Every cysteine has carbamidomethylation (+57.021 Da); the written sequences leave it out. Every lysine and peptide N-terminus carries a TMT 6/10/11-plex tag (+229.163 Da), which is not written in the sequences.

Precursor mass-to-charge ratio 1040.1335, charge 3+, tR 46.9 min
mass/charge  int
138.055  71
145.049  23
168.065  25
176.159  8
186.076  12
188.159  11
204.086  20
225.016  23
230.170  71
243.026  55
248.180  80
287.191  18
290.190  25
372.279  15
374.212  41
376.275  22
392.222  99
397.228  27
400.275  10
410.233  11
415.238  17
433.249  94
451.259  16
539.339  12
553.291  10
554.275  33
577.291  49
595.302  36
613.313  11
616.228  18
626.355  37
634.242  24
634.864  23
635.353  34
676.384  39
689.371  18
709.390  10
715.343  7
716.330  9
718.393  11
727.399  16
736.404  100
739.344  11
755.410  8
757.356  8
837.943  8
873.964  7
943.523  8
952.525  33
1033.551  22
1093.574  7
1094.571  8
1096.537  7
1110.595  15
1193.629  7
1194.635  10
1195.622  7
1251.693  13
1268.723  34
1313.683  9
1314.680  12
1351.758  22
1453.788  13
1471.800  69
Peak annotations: 376.28 is y1, 539.34 is y2, 755.41 is y4, 287.19 is b1, 400.28 is b2, 372.28 is a2, 138.06 is HexNAc fragment oxonium, 168.07 is HexNAc-2H2O oxonium, 186.08 is HexNAc-H2O oxonium, 204.09 is HexNAc oxonium, 634.86 is Y0++, 736.40 is Y1++, 837.94 is Y2++, 1268.72 is Y0, 1471.80 is Y1, 230.17 is whole tag
Suggested sequence: GINESYK carrying about 1849 Da of N-glycan of unsettled composition, taking the precursor as the M+1 isotope peak
Confidence: 90%

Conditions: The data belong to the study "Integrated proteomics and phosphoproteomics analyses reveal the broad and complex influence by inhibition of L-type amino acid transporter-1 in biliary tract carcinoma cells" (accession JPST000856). The biological material was derived from Homo sapiens. Experimental condition: strain: KKU-213; material: biliary tract cancer cells; extract: IMAC phosphopeptide enrichment. The digestion used trypsin. Measured on Q Exactive.